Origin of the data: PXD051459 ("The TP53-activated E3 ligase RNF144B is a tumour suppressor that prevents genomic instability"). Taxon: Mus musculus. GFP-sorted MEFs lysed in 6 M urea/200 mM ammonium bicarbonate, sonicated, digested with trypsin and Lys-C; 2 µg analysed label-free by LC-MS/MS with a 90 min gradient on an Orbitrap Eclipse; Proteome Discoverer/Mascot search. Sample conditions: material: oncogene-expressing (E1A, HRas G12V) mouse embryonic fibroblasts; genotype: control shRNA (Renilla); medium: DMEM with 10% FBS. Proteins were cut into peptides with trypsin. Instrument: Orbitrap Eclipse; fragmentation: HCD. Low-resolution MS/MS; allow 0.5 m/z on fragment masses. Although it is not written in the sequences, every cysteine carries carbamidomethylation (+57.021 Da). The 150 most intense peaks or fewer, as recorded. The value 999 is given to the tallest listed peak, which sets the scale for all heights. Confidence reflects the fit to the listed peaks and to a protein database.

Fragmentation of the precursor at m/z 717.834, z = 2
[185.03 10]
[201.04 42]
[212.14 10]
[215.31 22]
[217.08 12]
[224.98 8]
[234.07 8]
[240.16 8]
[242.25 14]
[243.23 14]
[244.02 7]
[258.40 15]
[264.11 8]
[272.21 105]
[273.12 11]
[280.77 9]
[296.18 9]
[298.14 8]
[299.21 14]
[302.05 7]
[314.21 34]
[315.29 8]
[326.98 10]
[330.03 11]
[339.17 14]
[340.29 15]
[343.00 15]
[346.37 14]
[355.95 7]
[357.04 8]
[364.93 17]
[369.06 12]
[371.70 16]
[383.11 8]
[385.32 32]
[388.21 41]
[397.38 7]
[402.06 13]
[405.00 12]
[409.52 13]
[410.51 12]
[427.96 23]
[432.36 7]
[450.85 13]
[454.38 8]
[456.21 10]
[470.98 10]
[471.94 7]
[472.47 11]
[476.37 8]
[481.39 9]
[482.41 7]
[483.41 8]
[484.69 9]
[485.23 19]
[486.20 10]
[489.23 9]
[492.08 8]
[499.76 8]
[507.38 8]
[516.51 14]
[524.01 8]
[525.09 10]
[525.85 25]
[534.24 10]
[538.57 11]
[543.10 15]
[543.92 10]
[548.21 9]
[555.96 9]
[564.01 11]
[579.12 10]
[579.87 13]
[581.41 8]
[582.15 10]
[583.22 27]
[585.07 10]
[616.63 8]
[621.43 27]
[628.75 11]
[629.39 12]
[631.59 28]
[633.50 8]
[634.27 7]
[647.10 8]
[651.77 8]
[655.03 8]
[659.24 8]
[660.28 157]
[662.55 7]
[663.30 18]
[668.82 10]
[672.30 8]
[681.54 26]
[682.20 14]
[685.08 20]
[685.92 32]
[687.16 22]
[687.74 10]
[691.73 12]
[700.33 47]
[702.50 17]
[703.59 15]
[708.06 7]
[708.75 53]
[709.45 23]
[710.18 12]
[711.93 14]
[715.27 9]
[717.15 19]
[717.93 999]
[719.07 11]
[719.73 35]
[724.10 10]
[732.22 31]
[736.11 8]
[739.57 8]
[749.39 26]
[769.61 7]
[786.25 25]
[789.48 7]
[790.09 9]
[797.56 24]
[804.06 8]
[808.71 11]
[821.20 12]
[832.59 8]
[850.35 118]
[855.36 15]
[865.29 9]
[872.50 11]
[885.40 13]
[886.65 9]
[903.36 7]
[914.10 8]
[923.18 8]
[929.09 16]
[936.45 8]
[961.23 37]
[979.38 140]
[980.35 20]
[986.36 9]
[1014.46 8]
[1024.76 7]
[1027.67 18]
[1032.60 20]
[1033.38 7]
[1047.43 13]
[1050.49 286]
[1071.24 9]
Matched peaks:
534.24  y4
621.43  y5
749.39  y6
850.35  y7
979.38  y8
1050.49  y9
525.85  y9 2+
272.21  b3
385.32  b4
456.21  b5
388.21  y3-NH3
732.22  y6-NH3
708.75  precursor-H2O 2+
980.35  y8 13C
Rank 1: AAELAETQSEEEK
Confidence: 99%
Mods: none
Formula: C58H95N15O27
Calculated mass: 1433.6522 Da
Share of listed intensity explained: 24%
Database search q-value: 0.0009
Protein: WD repeat and HMG-box DNA-binding protein 1 (Wdhd1, P59328)
Precursor neutral mass: 1433.653 Da